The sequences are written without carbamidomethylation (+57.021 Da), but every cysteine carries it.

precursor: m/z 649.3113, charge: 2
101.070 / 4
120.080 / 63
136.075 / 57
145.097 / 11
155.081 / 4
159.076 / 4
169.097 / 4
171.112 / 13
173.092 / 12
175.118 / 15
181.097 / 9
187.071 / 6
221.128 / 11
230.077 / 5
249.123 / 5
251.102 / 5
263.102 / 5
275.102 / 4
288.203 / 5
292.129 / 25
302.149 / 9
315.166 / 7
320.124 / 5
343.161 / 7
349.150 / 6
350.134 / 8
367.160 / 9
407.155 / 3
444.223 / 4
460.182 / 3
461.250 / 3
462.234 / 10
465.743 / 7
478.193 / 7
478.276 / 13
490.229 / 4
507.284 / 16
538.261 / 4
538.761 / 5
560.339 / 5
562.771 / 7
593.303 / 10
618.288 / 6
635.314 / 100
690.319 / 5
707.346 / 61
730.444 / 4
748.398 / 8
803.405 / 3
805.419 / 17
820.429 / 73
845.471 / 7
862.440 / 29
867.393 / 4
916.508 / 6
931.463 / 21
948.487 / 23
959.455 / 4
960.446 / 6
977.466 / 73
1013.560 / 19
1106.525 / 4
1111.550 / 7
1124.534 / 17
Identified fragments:
* 175.118 = y1
* 288.203 = y2
* 478.276 = y3
* 593.303 = y4
* 707.346 = y5
* 820.429 = y6
* 948.487 = y7
* 1111.550 = y8
* 187.071 = b2
* 350.134 = b3
* 478.193 = b4
* 461.250 = y3-NH3
* 690.319 = y5-NH3
* 803.405 = y6-NH3
* 931.463 = y7-NH3
* 465.743 = y7-H2O++
* 460.182 = b4-H2O
* 159.076 = a2
* 343.161 = internal-IND
* 407.155 = internal-DYQ
* 101.070 = imm Q
* 136.075 = imm Y
Match: ADYQINDW[+3.9949]LR
ID confidence: 0.90
Competing matches: none found
Molecular formula: C57H84N16O19
Monoisotopic mass: 1296.6099 Da
Precursor mass error: -1.4 ppm
Share of listed intensity explained: 38%
Observed mass: 1296.608 Da
Order not shown by the fragments: A1-D2

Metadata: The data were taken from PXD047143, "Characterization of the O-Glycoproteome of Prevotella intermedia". The sample under study is from Prevotella intermedia ATCC 25611 = DSM 20706. Experimental condition: strain: ATCC 25611. Proteins were subjected to digestion with trypsin. These spectra were measured on Orbitrap Fusion Lumos.